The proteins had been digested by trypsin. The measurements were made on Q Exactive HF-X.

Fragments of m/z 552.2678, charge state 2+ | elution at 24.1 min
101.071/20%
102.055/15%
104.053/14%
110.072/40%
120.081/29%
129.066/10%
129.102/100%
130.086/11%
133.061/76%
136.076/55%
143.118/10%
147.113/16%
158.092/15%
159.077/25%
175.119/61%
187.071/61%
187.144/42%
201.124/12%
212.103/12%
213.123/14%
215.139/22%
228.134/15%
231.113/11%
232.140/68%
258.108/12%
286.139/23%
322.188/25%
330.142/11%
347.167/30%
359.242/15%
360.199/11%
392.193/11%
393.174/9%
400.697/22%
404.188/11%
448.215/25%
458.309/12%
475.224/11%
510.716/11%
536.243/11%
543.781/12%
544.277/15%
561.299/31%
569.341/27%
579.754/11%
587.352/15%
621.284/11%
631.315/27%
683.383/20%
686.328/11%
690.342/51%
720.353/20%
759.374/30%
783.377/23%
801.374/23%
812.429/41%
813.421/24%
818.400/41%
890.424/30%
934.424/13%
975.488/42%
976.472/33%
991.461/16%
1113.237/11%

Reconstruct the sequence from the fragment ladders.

Precursor m/z 552.2678 at 2+ works out to 1102.521 Da neutral mass.

In the y series, reading runs from the C-terminus and begins at water plus a proton (19.018):
y1 175.119: +156.101 = R
y2 232.140: +57.021 = G
y3 347.167: +115.027 = possibly D
y4 448.215: +101.048 = T
y5 561.299: +113.084 = L/I
y6 690.342: +129.043 = E
y7 818.400: +128.058 = Q
MH+ minus the last y ion: 285.13 = a gap that could be E + R, or V + W

b-ion ladder, read starting at the N-terminus, from a single proton (1.007):
b 187.071: +186.064 = a gap that could be W, or A + D, or E + G
b 286.139: +99.068 = V

Reading, N- to C-terminus: <186.064>VQELT<115.027>GR (unresolved stretches are given as masses). I and L are not distinguished.

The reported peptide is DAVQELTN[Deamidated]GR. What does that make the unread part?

DA accounts for the 186.064 gap (calc. 186.064).
N[Deamidated] accounts for the 115.027 gap (calc. 115.027).
Peptide mass: 1102.525 Da (calculated).

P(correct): 0.99
Annotation: {"175.119": "y1", "232.140": "y2", "347.167": "y3", "448.215": "y4", "561.299": "y5", "690.342": "y6", "818.400": "y7", "187.071": "b2", "286.139": "b3", "158.092": "y1-NH3", "330.142": "y3-NH3", "544.277": "y5-NH3", "801.374": "y7-NH3", "400.697": "y7-H2O(2+)", "159.077": "a2", "101.071": "imm. Q", "102.055": "imm. E"}